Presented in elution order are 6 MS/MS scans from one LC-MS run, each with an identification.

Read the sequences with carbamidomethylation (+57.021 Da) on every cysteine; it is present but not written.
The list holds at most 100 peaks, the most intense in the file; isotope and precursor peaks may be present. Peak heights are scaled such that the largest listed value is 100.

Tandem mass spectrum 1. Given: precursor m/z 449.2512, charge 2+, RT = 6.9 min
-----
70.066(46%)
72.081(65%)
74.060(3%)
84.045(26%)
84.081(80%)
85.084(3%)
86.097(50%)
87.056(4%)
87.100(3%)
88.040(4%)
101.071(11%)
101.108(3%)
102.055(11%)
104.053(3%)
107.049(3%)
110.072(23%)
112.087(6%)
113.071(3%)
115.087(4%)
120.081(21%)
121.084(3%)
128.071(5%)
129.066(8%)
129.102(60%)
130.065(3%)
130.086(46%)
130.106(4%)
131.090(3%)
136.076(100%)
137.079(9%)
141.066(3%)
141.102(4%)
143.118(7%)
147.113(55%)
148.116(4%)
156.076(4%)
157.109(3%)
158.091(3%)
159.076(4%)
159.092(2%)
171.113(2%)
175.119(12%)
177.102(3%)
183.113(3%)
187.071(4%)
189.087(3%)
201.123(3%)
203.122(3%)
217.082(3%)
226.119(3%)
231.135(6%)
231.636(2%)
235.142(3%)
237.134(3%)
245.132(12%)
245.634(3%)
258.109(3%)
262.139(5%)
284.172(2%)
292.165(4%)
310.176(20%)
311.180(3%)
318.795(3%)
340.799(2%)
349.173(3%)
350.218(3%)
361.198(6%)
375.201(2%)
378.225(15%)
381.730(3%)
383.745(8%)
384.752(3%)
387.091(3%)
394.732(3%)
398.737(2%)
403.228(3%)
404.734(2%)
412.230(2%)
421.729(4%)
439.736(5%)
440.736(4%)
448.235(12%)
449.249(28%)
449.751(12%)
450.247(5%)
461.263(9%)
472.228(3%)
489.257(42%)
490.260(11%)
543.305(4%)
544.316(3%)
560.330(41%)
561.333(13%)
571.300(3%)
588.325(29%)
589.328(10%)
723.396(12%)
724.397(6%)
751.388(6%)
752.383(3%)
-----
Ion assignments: imm(V) 72.081, imm(Q-NH3) 84.045, imm(K-NH3) 84.081, imm(K-NH3) isotope 85.084, imm(Q) 101.071, imm(K) 101.108, imm(R-NH3) 112.087, imm(F) 120.081, imm(F) isotope 121.084, y1-H2O 129.102, y1-NH3 130.086, y1-H2O isotope 130.106, y1-NH3 isotope 131.090, imm(Y) 136.076, imm(Y) isotope 137.079, y1 147.113, y1 isotope 148.116, b4^2 245.132, b4^2 isotope 245.634, y2-H2O 292.165, y2 310.176, y2 isotope 311.180, b3 361.198, internal FQV 375.201, prec^2 449.249, prec^2 isotope 449.751, a4 461.263, b4-NH3 472.228, b4 489.257, b4 isotope 490.260, a5 560.330, a5 isotope 561.333, b5-NH3 571.300, b5 588.325, b5 isotope 589.328, a6 723.396, a6 isotope 724.397, b6 751.388
Ranking:
1. RGFQVYK, highly likely, 90%
Taxon: Mus musculus

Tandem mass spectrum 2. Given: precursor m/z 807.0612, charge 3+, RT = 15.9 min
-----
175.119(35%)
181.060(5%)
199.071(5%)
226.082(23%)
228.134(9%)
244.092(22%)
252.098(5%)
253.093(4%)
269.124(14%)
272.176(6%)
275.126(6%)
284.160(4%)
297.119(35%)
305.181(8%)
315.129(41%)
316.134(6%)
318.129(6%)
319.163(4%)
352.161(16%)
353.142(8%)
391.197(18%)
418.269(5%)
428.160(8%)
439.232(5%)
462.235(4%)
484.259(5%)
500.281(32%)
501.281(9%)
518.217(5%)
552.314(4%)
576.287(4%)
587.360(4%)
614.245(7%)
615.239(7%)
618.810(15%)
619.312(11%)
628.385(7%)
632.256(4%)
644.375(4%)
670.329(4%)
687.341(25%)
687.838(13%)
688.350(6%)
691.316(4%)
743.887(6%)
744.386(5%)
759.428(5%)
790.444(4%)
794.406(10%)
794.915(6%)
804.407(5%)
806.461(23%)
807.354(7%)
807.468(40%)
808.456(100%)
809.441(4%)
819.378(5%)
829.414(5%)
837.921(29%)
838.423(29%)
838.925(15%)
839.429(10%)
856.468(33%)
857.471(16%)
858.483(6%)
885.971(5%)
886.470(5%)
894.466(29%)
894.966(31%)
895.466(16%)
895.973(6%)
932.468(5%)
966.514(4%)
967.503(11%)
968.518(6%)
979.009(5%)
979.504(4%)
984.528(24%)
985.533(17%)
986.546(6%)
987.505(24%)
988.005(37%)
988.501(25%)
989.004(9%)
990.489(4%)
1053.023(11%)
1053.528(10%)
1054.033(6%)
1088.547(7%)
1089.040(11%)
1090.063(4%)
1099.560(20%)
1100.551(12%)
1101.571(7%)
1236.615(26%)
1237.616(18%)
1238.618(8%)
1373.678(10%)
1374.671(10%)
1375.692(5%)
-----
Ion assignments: y1 175.119, b2-H2O 226.082, b2 244.092, internal HD 253.093, internal HH 275.126, b3-H2O 297.119, b3 315.129, b3 isotope 316.134, internal MW 318.129, b4-H2O 428.160, internal STIH 439.232, y8-NH3^2 484.259, y4 500.281, y4 isotope 501.281, b5-H2O 614.245, y10^2 618.810, y10^2 isotope 619.312, y5 628.385, b5 632.256, y11^2 687.341, y11^2 isotope 687.838, y12^2 743.887, y12^2 isotope 744.386, y6 759.428, y13^2 794.406, y14-NH3^2 829.414, y14^2 837.921, y14^2 isotope 838.423, y14^2 2nd isotope 838.925, y14^2 3rd isotope 839.429, y7 856.468, y7 isotope 857.471, y7 2nd isotope 858.483, y15^2 894.466, y15^2 isotope 894.966, y15^2 2nd isotope 895.466, y15^2 3rd isotope 895.973, y8-H2O 966.514, y8-NH3 967.503, y8 984.528, y8 isotope 985.533, y16^2 987.505, y16^2 isotope 988.005, y16^2 2nd isotope 988.501, y16^2 3rd isotope 989.004, y17^2 1053.023, y17^2 isotope 1053.528, y17^2 2nd isotope 1054.033, y18^2 1088.547, y18^2 isotope 1089.040, y9 1099.560, y10 1236.615, y10 isotope 1237.616, y10 2nd isotope 1238.618, y11 1373.678, y11 isotope 1374.671
Ranking:
1. ENAMWLSTIHHDQPMKPLDR, almost certain, 99%
Taxon: Mus musculus

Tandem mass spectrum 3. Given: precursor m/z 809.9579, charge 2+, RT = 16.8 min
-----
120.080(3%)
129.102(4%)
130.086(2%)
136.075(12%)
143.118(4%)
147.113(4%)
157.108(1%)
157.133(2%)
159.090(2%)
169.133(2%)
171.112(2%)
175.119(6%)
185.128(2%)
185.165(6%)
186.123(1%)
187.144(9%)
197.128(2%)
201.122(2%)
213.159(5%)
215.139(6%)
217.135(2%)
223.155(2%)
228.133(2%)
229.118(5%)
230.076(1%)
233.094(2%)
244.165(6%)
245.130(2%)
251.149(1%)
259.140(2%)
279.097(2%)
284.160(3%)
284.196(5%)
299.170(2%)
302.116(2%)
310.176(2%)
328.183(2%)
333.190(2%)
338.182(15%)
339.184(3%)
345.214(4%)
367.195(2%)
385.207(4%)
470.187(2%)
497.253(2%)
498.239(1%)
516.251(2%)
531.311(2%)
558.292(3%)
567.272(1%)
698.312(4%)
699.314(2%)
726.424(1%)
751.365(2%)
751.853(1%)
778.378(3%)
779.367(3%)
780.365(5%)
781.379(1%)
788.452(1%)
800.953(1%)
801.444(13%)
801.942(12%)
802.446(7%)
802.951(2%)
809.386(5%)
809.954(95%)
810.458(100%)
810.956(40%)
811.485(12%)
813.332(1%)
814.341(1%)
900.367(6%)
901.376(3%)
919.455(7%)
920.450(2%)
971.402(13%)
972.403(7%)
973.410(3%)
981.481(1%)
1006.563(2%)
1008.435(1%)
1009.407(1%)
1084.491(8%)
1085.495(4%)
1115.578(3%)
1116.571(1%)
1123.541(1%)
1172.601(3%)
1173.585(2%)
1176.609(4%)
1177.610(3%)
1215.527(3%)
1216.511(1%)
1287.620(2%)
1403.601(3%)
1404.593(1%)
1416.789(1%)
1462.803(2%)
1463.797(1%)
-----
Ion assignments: imm(F) 120.080, y1-H2O 157.108, y1 175.119, y2-NH3 259.140, b6-NH3 497.253, b8 726.424, prec-H2O^2 800.953, prec-NH3^2 801.444, prec-NH3^2 isotope 801.942, prec-NH3^2 2nd isotope 802.446, prec-NH3^2 3rd isotope 802.951, prec^2 809.954, prec^2 isotope 810.458, prec^2 2nd isotope 810.956, y10 1006.563, y16 1462.803, y16 isotope 1463.797
Ranking:
1. RGGGSVVIVGSVAGFTR, highly likely, 90%
Taxon: Mus musculus

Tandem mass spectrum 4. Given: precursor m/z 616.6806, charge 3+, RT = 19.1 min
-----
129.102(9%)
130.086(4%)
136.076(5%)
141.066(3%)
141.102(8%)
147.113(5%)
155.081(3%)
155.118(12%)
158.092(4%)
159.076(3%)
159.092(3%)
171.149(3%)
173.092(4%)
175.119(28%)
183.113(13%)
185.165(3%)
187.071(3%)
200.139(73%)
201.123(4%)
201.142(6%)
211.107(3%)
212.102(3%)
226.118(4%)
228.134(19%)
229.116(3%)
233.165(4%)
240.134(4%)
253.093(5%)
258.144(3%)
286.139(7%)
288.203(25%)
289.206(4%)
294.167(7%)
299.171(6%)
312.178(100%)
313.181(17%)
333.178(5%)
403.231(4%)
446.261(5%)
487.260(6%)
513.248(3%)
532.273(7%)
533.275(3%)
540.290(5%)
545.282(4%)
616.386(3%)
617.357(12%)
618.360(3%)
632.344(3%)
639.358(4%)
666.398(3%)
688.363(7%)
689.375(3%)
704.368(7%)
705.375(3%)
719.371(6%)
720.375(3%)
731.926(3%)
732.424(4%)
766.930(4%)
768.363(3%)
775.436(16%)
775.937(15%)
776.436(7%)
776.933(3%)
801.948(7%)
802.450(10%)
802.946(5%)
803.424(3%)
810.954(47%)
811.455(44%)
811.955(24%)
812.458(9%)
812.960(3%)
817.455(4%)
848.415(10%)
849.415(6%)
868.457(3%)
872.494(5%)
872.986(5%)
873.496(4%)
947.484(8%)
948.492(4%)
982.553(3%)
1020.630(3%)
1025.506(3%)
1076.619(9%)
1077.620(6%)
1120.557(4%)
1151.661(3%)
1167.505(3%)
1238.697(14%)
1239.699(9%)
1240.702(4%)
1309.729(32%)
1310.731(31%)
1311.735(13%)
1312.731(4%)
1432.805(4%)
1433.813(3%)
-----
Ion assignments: internal AS-H2O 141.066, internal PG 155.081, y1-NH3 158.092, internal AS 159.076, y1 175.119, a2 200.139, internal ID-CO 201.123, a2 isotope 201.142, b2-NH3 211.107, internal PGG 212.102, b2 228.134, internal ID 229.116, internal DH 253.093, y2-H2O 294.167, b3 299.171, y2 312.178, y2 isotope 313.181, y4 540.290, y5 639.358, y12^2 666.398, y13^2 731.926, y13^2 isotope 732.424, y14^2 775.436, y14^2 isotope 775.937, y14^2 2nd isotope 776.436, y14^2 3rd isotope 776.933, y15-H2O^2 801.948, y15-H2O^2 isotope 802.450, y15-H2O^2 2nd isotope 802.946, y15^2 810.954, y15^2 isotope 811.455, y15^2 2nd isotope 811.955, y15^2 3rd isotope 812.458, y10 1076.619, y10 isotope 1077.620
Ranking:
1. NIASMVRPGGLLVIDHR, almost certain, 99%
Taxon: Mus musculus

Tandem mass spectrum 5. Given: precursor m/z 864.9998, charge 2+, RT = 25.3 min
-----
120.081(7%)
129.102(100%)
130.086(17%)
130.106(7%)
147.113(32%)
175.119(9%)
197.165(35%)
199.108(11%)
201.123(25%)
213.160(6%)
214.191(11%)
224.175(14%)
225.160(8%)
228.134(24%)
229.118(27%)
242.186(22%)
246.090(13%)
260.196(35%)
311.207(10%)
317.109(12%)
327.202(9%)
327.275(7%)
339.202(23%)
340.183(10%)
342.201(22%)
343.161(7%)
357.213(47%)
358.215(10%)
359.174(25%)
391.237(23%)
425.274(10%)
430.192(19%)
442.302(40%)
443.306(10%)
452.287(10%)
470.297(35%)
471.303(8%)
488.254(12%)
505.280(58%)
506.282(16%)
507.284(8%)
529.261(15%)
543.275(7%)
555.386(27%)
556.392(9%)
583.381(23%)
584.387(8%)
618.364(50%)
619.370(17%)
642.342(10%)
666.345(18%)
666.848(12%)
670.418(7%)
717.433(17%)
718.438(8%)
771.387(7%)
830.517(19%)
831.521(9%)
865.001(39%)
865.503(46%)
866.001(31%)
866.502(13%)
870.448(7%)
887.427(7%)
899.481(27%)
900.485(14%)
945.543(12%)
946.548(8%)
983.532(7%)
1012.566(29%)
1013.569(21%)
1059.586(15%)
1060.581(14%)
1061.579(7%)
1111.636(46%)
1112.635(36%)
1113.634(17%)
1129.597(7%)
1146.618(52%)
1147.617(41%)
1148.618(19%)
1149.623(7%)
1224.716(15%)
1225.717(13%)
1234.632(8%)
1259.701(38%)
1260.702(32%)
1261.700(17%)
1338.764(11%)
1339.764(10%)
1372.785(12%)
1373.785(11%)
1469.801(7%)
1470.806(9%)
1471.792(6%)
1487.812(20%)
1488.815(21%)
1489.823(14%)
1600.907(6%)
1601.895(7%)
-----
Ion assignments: y1-H2O 129.102, y1-NH3 130.086, y1-H2O isotope 130.106, y1 147.113, internal LS 201.123, internal LV 213.160, a2 214.191, b2-H2O 224.175, b2-NH3 225.160, internal IN 228.134, internal LD 229.118, b2 242.186, internal NM 246.090, y2 260.196, internal SND 317.109, internal VIN 327.202, b3-H2O 339.202, b3-NH3 340.183, internal LDI 342.201, internal NDL 343.161, b3 357.213, b3 isotope 358.215, internal INM 359.174, y3 391.237, internal LSND 430.192, a4 442.302, a4 isotope 443.306, b4-H2O 452.287, b4 470.297, b4 isotope 471.303, y4-NH3 488.254, y4 505.280, y4 isotope 506.282, y4 2nd isotope 507.284, a5 555.386, a5 isotope 556.392, b5 583.381, b5 isotope 584.387, y5 618.364, y5 isotope 619.370, b6 670.418, y6 717.433, y6 isotope 718.438, y7 830.517, y7 isotope 831.521, prec^2 865.001, prec^2 isotope 865.503, prec^2 2nd isotope 866.001, prec^2 3rd isotope 866.502, b8 899.481, b8 isotope 900.485, y8 945.543, y8 isotope 946.548, b9 1012.566, b9 isotope 1013.569, y9 1059.586, y9 isotope 1060.581, y9 2nd isotope 1061.579, b10 1111.636, b10 isotope 1112.635, b10 2nd isotope 1113.634, y10-NH3 1129.597, y10 1146.618, y10 isotope 1147.617, y10 2nd isotope 1148.618, y10 3rd isotope 1149.623, b11 1224.716, b11 isotope 1225.717, y11 1259.701, y11 isotope 1260.702, y11 2nd isotope 1261.700, b12 1338.764, b12 isotope 1339.764, y12 1372.785, y12 isotope 1373.785, b13 1469.801, b13 isotope 1470.806, y13 1487.812, y13 isotope 1488.815, y13 2nd isotope 1489.823, y14 1600.907
Ranking:
1. KLDILSNDLVINMLK, almost certain, 99%

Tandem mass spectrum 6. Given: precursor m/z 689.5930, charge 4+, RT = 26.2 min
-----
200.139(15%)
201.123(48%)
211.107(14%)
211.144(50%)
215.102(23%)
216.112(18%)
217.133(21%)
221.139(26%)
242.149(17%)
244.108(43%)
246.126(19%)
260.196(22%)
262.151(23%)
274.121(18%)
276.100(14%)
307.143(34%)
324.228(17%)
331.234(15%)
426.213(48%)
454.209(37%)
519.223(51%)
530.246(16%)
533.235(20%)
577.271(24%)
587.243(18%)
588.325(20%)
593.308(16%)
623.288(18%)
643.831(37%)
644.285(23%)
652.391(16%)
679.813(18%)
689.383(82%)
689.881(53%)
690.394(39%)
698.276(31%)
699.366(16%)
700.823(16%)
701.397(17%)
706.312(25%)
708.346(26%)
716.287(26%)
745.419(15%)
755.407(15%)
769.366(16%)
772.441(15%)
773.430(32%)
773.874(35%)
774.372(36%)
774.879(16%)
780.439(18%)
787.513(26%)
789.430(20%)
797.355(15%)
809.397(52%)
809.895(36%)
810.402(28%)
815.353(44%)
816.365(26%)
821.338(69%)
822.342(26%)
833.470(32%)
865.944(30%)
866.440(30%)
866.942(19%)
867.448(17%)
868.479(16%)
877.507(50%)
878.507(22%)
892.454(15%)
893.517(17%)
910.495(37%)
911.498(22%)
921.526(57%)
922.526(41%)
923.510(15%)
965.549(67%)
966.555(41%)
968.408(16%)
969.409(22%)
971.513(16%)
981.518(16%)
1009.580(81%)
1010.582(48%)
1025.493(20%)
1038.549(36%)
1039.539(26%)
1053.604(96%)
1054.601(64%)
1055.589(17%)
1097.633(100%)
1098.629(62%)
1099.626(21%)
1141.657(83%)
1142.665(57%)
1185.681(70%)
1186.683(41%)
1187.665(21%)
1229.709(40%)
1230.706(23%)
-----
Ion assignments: a2 201.123, b2-H2O 211.107, y2 260.196, internal PII 324.228, y3 331.234, b4-H2O 454.209, y11^2 593.308, y12^2 643.831, b6-H2O 698.276, y13^2 708.346, b6 716.287, y7-H2O 755.407, y7 773.430, y14^2 773.874, y14^2 isotope 774.372, y14^2 2nd isotope 774.879, b7-H2O 797.355, y15^2 809.397, y15^2 isotope 809.895, y15^2 2nd isotope 810.402, b7 815.353, y16^2 865.944, y16^2 isotope 866.440, y16^2 2nd isotope 866.942, y16^2 3rd isotope 867.448, y8 910.495, y8 isotope 911.498, y9 981.518, b9 1025.493, y10 1038.549
Ranking:
1. EVGWEDVPIIAMETFGAHSFHAAIK, almost certain, 99%
Taxon: Mus musculus

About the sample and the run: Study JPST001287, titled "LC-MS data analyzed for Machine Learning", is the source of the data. The sample was obtained from Mus musculus. The sample: strain: C57BL/6; material: liver; health: healthy adult male; extract: tryptic and Lys-C peptides. Enzymatic digestion was performed using trypsin. Which instrument? Q Exactive.